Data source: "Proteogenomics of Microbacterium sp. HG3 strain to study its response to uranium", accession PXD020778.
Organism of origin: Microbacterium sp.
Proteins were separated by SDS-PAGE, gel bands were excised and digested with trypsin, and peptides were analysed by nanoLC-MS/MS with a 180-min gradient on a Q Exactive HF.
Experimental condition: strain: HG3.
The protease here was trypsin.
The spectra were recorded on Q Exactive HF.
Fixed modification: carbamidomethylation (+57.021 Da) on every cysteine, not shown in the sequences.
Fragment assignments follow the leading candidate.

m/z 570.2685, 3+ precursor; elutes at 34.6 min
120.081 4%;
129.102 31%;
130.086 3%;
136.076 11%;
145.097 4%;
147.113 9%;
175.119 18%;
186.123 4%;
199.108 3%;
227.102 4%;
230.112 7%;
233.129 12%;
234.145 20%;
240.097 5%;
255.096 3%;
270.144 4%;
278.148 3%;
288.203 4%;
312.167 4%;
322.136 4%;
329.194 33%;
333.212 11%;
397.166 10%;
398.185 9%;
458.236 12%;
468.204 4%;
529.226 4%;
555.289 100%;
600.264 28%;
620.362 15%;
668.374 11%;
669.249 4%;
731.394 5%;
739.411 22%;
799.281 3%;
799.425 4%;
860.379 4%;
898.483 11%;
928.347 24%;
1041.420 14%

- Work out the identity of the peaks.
  175.12 y1, 199.11 PE-CO internal, 227.10 PE internal, 278.15 y5^2+, 312.17 y3-NH3, 329.19 y3, 397.17 b3, 458.24 y4, 468.20 b4, 555.29 y5, 668.37 y6, 928.35 b8

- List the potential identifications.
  {"MQHATDDELLPEGPR": 0.99}
Likely also present: M[Oxidation]IHMAPYTQSSIVSK [z=3] - 147.11 y1, 234.15 y2, 333.21 y3, 398.19 b3, 529.23 b4, 600.26 b5, 620.36 y6, 860.38 b7